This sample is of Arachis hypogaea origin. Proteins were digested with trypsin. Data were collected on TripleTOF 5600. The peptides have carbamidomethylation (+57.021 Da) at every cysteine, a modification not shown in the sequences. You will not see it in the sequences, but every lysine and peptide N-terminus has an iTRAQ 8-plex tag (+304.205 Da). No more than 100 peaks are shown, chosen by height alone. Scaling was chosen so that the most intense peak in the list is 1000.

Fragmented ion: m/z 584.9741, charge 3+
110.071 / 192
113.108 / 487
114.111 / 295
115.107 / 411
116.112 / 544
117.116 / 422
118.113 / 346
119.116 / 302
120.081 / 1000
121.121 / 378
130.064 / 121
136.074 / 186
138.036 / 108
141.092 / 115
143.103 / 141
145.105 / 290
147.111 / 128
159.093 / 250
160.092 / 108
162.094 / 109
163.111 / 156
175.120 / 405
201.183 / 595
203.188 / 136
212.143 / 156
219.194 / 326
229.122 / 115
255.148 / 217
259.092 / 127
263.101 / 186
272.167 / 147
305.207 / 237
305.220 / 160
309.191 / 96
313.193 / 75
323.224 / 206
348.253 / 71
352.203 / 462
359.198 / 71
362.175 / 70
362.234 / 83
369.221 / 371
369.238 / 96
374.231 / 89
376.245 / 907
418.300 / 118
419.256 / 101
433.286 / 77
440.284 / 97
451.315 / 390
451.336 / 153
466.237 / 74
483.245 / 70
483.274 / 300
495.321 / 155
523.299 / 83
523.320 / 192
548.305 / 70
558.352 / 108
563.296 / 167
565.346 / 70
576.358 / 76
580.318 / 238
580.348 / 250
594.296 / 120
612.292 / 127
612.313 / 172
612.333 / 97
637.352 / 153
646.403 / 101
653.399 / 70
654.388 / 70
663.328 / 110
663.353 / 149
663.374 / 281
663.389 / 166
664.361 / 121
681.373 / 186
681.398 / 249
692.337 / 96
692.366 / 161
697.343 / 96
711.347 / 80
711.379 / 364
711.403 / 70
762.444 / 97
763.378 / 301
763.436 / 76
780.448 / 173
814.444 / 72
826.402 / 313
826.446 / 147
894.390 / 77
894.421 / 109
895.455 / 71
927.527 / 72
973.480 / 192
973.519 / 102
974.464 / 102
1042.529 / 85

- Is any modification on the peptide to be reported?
  Negative.

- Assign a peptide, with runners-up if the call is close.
  AFGTVFDVENPPR
Reliability: 99%

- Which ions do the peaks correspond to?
  tag reporter at 113.108, tag reporter at 114.111, tag reporter at 115.107, tag reporter at 116.112, tag reporter at 117.116, tag reporter at 118.113, tag reporter at 119.116, tag reporter at 121.121, y1 at 175.120, y2-NH3 at 255.148, y2 at 272.167, a1 at 348.253, y3-NH3 at 352.203, int. VFD at 362.175, y3 at 369.221, b1 at 376.245, y4-NH3 at 466.237, y4 at 483.274, a2 at 495.321, b2 at 523.320, b3 at 580.348, y5-H2O at 594.296, y5 at 612.313, a4 at 653.399, b4-H2O at 663.374, b4 at 681.398, y6 at 711.379, b5-H2O at 762.444, b5 at 780.448, y7 at 826.402, b6 at 927.527, y8 at 973.480

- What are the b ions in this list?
  b1, b2, b3, b4, b5 and b6.

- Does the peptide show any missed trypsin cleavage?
  No missed cleavages.